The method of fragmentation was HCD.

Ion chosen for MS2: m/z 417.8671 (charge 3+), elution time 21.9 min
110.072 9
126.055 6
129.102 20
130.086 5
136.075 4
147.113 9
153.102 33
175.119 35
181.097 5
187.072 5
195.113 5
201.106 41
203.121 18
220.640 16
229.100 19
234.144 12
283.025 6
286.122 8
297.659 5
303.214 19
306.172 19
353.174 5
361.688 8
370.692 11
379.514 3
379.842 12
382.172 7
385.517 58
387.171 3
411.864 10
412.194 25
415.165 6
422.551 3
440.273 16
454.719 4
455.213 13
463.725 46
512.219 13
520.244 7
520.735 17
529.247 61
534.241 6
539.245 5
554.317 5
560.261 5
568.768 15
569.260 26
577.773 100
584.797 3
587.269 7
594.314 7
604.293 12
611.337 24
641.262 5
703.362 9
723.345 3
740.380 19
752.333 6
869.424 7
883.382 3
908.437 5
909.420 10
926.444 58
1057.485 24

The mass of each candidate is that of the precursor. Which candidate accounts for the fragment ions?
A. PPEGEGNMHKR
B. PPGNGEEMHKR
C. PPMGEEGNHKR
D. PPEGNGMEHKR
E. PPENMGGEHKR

The answer is C, PPMGEEGNHKR.

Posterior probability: 99%
Matched peaks: 577.773 is y10(2+) | 529.247 is y9(2+) | 926.444 is y8 | 385.517 is y10(3+) | 463.725 is y8(2+) | 201.106 is int. PM-28 | 175.119 is y1 | 569.260 is y10-17(2+) | 412.194 is precursor-17(3+) | 611.337 is y5 | 1057.485 is y9 | 229.100 is int. PM | 740.380 is y6 | 303.214 is y2 | 306.172 is y5(2+) | 520.735 is y9-17(2+) | 220.640 is y3(2+) | 440.273 is y3 | 568.768 is y10-18(2+) | 512.219 is b5 | 455.213 is y8-17(2+) | 370.692 is y6(2+) | 909.420 is y8-17 | 411.864 is precursor-18(3+) | 110.072 is H immonium | 286.122 is int. PMG | 361.688 is y6-18(2+) | 594.314 is y5-17 | 520.244 is y9-18(2+) | 869.424 is y7 | 415.165 is int. PMGE | 187.072 is int. GE | 539.245 is b10(2+) | 908.437 is y8-18 | 641.262 is b6 | 554.317 is y4 | 195.113 is b2 | 297.659 is y5-17(2+) | 454.719 is y8-18(2+)